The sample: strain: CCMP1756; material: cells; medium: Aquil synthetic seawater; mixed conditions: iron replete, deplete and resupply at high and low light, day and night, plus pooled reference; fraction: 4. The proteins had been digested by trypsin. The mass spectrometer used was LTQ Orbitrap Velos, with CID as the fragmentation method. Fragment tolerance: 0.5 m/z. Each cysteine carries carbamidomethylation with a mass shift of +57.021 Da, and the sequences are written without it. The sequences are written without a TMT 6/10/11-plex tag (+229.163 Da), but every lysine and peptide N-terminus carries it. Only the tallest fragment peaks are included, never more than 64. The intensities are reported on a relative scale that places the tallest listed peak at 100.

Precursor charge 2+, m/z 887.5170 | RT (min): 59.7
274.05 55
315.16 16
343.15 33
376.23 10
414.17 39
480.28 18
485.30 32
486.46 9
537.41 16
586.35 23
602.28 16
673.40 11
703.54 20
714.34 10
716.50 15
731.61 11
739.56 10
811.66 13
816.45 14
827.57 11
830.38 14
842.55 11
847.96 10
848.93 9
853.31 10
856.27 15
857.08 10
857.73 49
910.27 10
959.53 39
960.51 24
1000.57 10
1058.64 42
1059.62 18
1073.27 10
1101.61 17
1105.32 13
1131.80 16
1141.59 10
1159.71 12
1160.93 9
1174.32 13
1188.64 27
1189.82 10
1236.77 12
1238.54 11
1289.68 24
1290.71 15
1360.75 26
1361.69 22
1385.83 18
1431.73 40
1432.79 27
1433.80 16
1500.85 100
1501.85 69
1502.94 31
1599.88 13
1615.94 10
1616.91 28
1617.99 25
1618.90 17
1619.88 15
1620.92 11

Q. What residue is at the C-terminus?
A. Arginine, written R.

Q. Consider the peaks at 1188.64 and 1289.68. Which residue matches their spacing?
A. Gap: 101.04 | Match: threonine (T) | Residue mass: 101.05

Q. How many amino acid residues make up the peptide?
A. 15 amino acid residues.

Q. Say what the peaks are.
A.
y2 274.05
y9 1000.57
y10 1101.61
y11 1188.64
y12 1289.68
y13 1360.75
y14 1431.73
b1 343.15
b2 414.17
b3 485.30
b4 586.35
b5 673.40
b8 959.53
b9 1058.64
b10 1159.71
b12 1385.83
b13 1500.85
b14 1599.88
b10-H2O 1141.59
a1 315.16
y6 or y14++ 716.50
b3 isotope 486.46
b8 isotope 960.51
b9 isotope 1059.62
y11 isotope 1189.82
y12 isotope 1290.71
y13 isotope 1361.69
y14 isotope 1432.79
b13 isotope 1501.85

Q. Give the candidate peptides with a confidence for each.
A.
* LAATSTNAVTLIDVR (secure)

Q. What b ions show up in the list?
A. b1, b2, b3, b4, b5, b8, b9, b10, b12, b13 and b14.

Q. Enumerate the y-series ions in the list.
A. y2, y9, y10, y11, y12, y13 and y14.

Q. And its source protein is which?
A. LisH domain-containing protein (PCAL00307_LOCUS3751, A0A7S4E3J0), residues 577 to 591; number of other genes with the same peptide: 1.